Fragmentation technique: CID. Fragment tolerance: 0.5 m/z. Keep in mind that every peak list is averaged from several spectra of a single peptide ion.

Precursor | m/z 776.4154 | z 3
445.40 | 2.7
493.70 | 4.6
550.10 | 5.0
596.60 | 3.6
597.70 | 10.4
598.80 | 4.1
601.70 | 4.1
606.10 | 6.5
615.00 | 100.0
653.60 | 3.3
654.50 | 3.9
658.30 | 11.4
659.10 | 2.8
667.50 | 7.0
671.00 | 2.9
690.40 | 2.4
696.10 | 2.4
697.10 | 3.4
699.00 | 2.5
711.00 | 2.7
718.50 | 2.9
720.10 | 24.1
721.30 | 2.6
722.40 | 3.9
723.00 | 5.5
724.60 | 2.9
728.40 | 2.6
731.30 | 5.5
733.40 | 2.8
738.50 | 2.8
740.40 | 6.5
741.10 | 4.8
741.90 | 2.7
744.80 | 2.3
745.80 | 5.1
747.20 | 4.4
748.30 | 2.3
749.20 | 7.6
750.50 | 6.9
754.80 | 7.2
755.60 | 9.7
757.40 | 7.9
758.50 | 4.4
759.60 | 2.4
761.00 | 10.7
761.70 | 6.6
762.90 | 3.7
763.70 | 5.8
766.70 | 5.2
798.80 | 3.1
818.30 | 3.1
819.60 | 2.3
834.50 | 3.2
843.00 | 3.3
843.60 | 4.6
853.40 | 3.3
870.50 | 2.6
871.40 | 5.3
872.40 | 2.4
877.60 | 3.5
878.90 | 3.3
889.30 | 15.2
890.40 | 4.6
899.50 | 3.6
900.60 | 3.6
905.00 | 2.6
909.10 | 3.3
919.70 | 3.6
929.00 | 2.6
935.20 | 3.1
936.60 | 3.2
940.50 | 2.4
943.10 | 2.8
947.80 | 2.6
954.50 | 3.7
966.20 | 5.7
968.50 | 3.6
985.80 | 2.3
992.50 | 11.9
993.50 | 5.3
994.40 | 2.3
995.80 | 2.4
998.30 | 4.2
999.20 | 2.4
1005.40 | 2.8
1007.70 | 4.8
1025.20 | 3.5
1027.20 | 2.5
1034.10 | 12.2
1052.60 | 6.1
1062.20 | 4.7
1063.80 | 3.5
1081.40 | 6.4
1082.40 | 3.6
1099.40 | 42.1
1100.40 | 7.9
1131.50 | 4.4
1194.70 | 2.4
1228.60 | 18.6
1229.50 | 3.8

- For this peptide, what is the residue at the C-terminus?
  Residue: lysine (K).

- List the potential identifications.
  SLIEQC[Carbamidomethyl]SAPLPPSIFLELANK
Est. probability: 99%

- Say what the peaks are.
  {"y11++": 615.00, "b10": 1099.40, "y13++": 720.10, "y11": 1228.60, "b8": 889.30, "b19++": 1034.10, "y14++": 755.60, "b10 isotope": 1100.40, "b6": 731.30, "b8 isotope": 890.40, "y10": 1131.50, "y11 isotope": 1229.50, "b7": 818.30}

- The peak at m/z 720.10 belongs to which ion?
  What appears at m/z 720.10 is y13++, namely the last 13 residues (PLPPSIFLELANK), charge 2+.

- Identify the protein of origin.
  Farnesyl pyrophosphate synthase (Fdps, P05369), residues 327 to 347.